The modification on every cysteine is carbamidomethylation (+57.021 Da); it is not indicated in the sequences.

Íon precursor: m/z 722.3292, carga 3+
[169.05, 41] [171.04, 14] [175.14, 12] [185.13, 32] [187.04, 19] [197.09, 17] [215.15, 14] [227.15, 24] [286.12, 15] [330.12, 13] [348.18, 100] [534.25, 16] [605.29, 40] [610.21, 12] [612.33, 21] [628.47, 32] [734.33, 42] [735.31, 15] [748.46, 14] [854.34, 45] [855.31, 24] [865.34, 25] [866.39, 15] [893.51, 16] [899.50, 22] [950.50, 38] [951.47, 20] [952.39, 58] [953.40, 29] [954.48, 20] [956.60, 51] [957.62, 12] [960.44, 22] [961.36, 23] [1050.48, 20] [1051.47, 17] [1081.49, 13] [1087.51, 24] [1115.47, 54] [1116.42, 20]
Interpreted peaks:
y2 348.18
y8 952.39
y9 1115.47
y17^2+ 956.60
b9 854.34
y6 734.33
y5 605.29
y1 185.13
b7 628.47
y8 iso1 953.40
y7 865.34
b9 iso1 855.31
b11 1050.48
y9 iso1 1116.42
b11 iso1 1051.47
y4 534.25
y6 iso1 735.31
y7 iso1 866.39
b4^2+ 171.04
y2-H2O 330.12
b7-H2O 610.21
Likeliest peptide: GPVSGTEPEPVYSMEAADYR[+10.0083]
Confidence: 0.99
Other possibilities: none
Elemental formula: C87[13C]6H139N19[15N]4O34S; Calculated mass: 2163.9658 Da; Intensity explained: 64%; Protein: Src substrate cortactin (CTTN, Q14247); Protein positions: 435-454; Taxon: Homo sapiens; Measured neutral mass: 2163.966 Da; Residues whose order the peaks leave open: G1-V3, G5-E7, P8-E9, P10-V11, A17-D18

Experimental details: Sampled organism(s): Homo sapiens. Mass spectrometer used: Orbitrap Fusion. MS2 resolution: low (0.5 m/z tolerance).